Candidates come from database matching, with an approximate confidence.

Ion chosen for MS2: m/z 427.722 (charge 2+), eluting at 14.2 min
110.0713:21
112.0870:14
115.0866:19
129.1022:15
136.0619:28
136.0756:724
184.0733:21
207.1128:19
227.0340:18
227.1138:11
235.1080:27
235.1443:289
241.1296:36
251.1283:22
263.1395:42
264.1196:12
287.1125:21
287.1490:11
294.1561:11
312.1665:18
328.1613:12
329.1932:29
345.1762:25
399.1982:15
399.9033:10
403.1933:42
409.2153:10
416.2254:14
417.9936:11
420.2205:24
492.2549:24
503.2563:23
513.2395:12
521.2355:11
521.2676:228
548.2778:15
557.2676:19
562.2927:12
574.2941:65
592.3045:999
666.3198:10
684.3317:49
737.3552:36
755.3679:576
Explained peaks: [(264.12, "y3 +SSA"), (420.22, "y4 +R"), (521.27, "y5 +T"), (592.30, "y6 +A"), (755.37, "y7 +Y"), (263.14, "b2 +VY"), (403.19, "y4-NH3"), (503.26, "y5-H2O"), (737.36, "y7-H2O"), (574.29, "b5-NH3"), (235.14, "a2"), (207.11, "int YA-CO"), (235.11, "int YA"), (329.19, "int ATR"), (416.23, "int ATRS"), (492.25, "int YATR"), (112.09, "immonium R-NH3"), (136.08, "immonium Y")]
Sequences that fit:
1) VYATRSSA - 99%
Modified residues: none; Chemical formula: C36H59N11O13; Calculated mass: 853.4294 Da; Explained intensity: 87%; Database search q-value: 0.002; Protein: Vimentin (VIM, P08670); Location: 60-67; Protein's organism: Homo sapiens; Stretches of unproven order: S6-A8

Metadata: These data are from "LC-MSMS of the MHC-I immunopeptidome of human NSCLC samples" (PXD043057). The analysed material came from Homo sapiens. Experimental condition: material: lung tumor tissue; clinical group: non-small cell lung carcinoma; extract: MHC class I immunoprecipitation (W6/32), eluted peptides. No protease was used to prepare these peptides. Run on orbitrap.